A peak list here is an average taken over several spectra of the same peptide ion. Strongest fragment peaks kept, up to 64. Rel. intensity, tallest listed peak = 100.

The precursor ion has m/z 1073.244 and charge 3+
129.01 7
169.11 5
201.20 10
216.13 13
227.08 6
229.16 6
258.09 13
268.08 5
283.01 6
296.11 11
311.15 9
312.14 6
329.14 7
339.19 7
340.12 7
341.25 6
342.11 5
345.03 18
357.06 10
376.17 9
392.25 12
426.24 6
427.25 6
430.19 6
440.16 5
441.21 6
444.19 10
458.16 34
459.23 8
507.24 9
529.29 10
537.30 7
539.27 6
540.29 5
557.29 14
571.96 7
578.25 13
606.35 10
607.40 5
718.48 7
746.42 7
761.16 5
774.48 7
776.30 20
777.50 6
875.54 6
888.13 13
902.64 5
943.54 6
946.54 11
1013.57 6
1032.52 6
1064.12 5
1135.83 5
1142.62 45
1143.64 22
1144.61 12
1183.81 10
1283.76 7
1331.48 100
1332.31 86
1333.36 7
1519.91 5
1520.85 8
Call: LSQEVPPTPGQPVKEPMFIPVAVGLVDSTGK
ID confidence: high, 90%
Molecular formula: C146H237N35O44S | Matched intensity: 52% | Bonds covered: 13 of 30 | Stretches of unproven order: L1-S2, P9-I19, P20-V21, G24-L25, S28-K31
Labelled peaks:
129.01 7 y1-H2O+
169.11 5 n/a
201.20 10 b2+
216.13 13 n/a
227.08 6 n/a
229.16 6 n/a
258.09 13 n/a
268.08 5 n/a
283.01 6 n/a
296.11 11 n/a
311.15 9 b3-H2O+
312.14 6 n/a
329.14 7 b3+
339.19 7 n/a
340.12 7 n/a
341.25 6 n/a
342.11 5 n/a
345.03 18 n/a
357.06 10 n/a
376.17 9 b7++
392.25 12 y4+
426.24 6 n/a
427.25 6 n/a
430.19 6 a4+
440.16 5 b4-H2O+
441.21 6 b4-NH3+
444.19 10 n/a
458.16 34 b4+
459.23 8 b4+ 13C
507.24 9 y5+
529.29 10 a5+
537.30 7 n/a
539.27 6 b5-H2O+
540.29 5 n/a
557.29 14 b5+
571.96 7 y12++
578.25 13 n/a
606.35 10 y6+
607.40 5 y6+ 13C
718.48 7 n/a
746.42 7 n/a
761.16 5 n/a
774.48 7 n/a
776.30 20 y8+
777.50 6 n/a
875.54 6 y9+
888.13 13 y26+++
902.64 5 n/a
943.54 6 n/a
946.54 11 y10+
1013.57 6 n/a
1032.52 6 n/a
1064.12 5 n/a
1135.83 5 n/a
1142.62 45 y12+
1143.64 22 y12+ 13C
1144.61 12 n/a
1183.81 10 y23++
1283.76 7 n/a
1331.48 100 y26++
1332.31 86 n/a
1333.36 7 n/a
1519.91 5 n/a
1520.85 8 n/a

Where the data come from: The sample was taken from Zea mays. Fragmentation by HCD. The fragment scans are low resolution (about ±0.5 m/z).